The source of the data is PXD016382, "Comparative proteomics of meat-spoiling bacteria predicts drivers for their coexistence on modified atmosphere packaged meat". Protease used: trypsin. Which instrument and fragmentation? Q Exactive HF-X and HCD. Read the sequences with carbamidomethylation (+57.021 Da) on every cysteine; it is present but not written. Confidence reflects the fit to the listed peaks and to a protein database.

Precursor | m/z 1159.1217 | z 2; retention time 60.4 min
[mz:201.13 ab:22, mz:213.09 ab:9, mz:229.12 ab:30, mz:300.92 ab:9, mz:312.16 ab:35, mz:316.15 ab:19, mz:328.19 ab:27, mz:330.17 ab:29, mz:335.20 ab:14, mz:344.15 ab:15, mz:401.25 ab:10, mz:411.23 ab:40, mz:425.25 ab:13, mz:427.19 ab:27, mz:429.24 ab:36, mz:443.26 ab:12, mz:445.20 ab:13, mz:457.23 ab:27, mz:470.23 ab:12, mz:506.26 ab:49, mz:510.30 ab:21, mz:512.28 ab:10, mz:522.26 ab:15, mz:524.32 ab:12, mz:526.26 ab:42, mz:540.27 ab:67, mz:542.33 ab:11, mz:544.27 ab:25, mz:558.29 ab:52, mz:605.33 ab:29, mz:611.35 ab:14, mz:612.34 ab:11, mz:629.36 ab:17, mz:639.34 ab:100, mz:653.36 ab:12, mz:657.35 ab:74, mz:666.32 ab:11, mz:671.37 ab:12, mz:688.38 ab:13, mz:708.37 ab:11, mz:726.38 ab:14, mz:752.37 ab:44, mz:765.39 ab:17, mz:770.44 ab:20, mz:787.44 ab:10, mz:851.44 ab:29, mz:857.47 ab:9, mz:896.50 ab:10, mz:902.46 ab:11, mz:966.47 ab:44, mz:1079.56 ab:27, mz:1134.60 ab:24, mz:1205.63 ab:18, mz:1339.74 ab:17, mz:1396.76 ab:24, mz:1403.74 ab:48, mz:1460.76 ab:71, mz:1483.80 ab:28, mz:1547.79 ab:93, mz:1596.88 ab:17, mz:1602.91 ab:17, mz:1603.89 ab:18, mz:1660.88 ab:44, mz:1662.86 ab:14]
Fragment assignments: 335.20 (y3 +STK), 506.26 (y5 +GN), 605.33 (y6 +V), 752.37 (y7 +M[Oxidation]), 851.44 (y8 +V), 966.47 (y9 +D), 1079.56 (y10 +L), 1403.74 (y13 +PNL), 1460.76 (y14 +G), 1547.79 (y15 +S), 1660.88 (y16 +I), 229.12 (b2 +LD), 328.19 (b3 +V), 457.23 (b4 +E), 558.29 (b5 +T), 657.35 (b6 +V), 770.44 (b7 +I), 857.47 (b8 +S), 787.44 (y8-64), 902.46 (y9-64), 1339.74 (y13-64), 1396.76 (y14-64), 1483.80 (y15-64), 765.39 (y15-18^2), 1596.88 (y16-64), 540.27 (b5-18), 639.34 (b6-18), 201.13 (a2), 629.36 (a6), 312.16 (int. VET-18), 330.17 (int. VET), 344.15 (int. DVE), 401.25 (int. TVIS), 443.26 (int. ETVI), 445.20 (int. DVET)
Ranked matches:
1. LDVETVISGPNLLDVM[Oxidation]VGNSTK	99%
Elemental formula: C99H169N25O36S
Monoisotopic mass: 2316.1883 Da
Intensity explained: 70%
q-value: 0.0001
Organism: Brochothrix thermosphacta
Neutral mass: 2316.229 Da
Order not fixed by the main ion series: L1-D2, P10-L12, G18-N19, S20-K22
Another precursor seems to contribute: SIDIIDNGNGIAPEDVTLAFSR, 2+, precursor 1159.11. Ions: 316.15 (b3), 429.24 (b4), 1134.60 (y10), 1205.63 (y11)